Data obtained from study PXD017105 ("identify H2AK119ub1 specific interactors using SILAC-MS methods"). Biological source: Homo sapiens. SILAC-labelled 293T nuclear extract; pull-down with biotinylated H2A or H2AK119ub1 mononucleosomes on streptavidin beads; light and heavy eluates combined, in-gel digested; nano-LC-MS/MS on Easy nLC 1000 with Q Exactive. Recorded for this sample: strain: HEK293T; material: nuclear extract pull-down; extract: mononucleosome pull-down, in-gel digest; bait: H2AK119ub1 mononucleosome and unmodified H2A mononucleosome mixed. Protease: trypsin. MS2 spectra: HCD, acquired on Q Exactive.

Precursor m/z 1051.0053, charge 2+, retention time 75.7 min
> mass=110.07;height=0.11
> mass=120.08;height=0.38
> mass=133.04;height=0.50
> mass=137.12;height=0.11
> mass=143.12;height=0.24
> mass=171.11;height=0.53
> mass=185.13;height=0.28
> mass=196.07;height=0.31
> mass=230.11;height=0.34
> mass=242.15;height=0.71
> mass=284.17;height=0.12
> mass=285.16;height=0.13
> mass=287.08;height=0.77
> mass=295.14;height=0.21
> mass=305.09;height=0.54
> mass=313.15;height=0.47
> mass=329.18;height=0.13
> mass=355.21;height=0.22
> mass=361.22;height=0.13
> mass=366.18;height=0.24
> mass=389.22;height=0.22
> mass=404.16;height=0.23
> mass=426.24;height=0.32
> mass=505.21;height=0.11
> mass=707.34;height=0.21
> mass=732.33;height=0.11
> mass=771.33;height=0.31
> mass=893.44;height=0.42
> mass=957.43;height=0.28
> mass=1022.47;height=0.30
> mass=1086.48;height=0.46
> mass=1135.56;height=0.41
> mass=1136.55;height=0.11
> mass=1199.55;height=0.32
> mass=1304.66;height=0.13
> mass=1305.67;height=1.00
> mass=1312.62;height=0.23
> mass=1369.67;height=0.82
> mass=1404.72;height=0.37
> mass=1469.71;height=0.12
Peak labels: 185.13 y1 +R(+10), 771.33 y5, 957.43 y7 +SV, 1086.48 y8 +E, 1199.55 y9 +L, 1312.62 y10 +L, 1369.67 y11 +G, 1022.47 y17^2, 305.09 b3 +GSC(cam), 404.16 b4 +V, 505.21 b5 +T, 732.33 b7 +QV, 707.34 y5-CH4SO, 893.44 y7-CH4SO, 1135.56 y9-CH4SO, 1305.67 y11-CH4SO, 287.08 b3-H2O, 285.16 QVG internal, 329.18 VTQ internal, 120.08 immonium F, 133.04 immonium C(cam)
Top hit: GSC(cam)VTQVGLLESVYEM(ox)FR(+10) (0.99)
Modifications: carbamidomethylation on C3, oxidation on M16 and a heavy SILAC label on R18 | Molecular formula: C84[13C]6H143N19[15N]4O30S2 | Precursor error: +3.1 ppm | Explained intensity: 61% | Bond coverage: 11 of 17 | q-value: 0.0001 | From protein: DNA-dependent protein kinase catalytic subunit (PRKDC, P78527) | Protein positions: 1789-1806 | Species: Homo sapiens | Observed mass: 2099.996 Da